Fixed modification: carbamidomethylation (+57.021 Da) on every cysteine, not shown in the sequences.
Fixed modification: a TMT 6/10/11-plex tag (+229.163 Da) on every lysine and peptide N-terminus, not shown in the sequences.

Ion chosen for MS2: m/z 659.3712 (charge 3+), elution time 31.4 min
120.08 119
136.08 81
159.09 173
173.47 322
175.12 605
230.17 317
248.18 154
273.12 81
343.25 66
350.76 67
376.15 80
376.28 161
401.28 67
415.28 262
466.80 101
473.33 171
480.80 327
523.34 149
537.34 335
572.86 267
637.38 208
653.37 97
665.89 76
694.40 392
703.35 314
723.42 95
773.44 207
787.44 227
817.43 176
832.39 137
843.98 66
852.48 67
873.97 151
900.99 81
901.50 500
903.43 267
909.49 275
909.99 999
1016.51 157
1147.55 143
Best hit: LKEMLAEGGWLDR, very strong
Mods: only the fixed ones
Monoisotopic mass: 1975.0967 Da
Precursor error: -2.5 ppm
Explained intensity: 62%
Backbone bonds with an ion: 12 of 12
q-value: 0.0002
Protein: Uncharacterized protein (CTHT_0000170, G0RXS0)
Ion assignments:
immonium W	159.09
y1	175.12
tag ion	230.17
y2-NH3	273.12
b1	343.25
b2++	350.76
b3++	415.28
b4++	480.80
b5++	537.34
b6++	572.86
b7++	637.38
precursor-H2O+++	653.37
b8++	665.89
b9++	694.40
y6	703.35
b10++	787.44
y12++	817.43
y7	832.39
b11++	843.98
b12++	901.50
y8	903.43
y9	1016.51
y10	1147.55

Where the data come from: Sample origin: Thermochaetoides thermophila. The sample: strain: CGMCC 3.17990; material: mycelium; medium: CCM medium; time: 3 days growth; temperature: 30, 50 and 55 °C mixed in one TMT set; fraction: 14. Digest: trypsin. The instrument was Q Exactive Plus, and the fragmentation method was HCD.